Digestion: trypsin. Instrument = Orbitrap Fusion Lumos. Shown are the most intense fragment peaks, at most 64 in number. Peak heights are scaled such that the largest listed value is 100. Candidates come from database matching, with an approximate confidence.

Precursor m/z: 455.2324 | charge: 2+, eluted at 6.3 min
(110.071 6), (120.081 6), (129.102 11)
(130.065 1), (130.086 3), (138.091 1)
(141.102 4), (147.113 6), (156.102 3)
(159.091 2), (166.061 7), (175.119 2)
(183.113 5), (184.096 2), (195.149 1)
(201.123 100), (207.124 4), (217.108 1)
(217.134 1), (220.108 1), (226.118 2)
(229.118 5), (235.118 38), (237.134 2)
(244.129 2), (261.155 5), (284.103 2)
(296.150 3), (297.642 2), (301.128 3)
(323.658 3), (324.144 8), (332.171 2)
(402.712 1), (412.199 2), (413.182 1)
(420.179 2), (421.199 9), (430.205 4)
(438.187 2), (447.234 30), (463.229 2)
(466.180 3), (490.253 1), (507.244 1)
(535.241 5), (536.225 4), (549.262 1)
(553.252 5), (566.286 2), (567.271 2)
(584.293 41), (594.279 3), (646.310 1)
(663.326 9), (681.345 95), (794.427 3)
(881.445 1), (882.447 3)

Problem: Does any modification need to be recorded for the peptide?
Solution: Negative.

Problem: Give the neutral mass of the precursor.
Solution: In daltons, 908.450, from (m/z − 1.00728) × 2.

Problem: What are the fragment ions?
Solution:
ion	m/z
H immonium	110.071
y(1)-H2O	129.102
y(1)-NH3	130.086
y(1)	147.113
W immonium	159.091
a(2)	201.123
int(PH-CO)	207.124
b(2)	229.118
int(PH)	235.118
y(2)-NH3	244.129
y(2)	261.155
int(HW-CO)	296.150
int(WN)	301.128
int(HW)	324.144
int(PHW)	421.199
y(3)-NH3	430.205
int(HWN)	438.187
y(3)	447.234
b(4)	463.229
int(PHWN)	535.241
y(4)-H2O	566.286
y(4)-NH3	567.271
y(4)	584.293
y(5)	681.345
y(6)	794.427

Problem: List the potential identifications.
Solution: DLPHWNK
Confidence: 99%

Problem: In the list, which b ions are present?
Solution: b2 and b4.

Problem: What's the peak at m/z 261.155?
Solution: m/z: 261.155 | Ion: y(2) | Description: the last 2 residues (NK), charge 1+

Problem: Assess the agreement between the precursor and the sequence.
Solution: Using the theoretical m/z of 455.2325, one obtains an error of -0.2 ppm.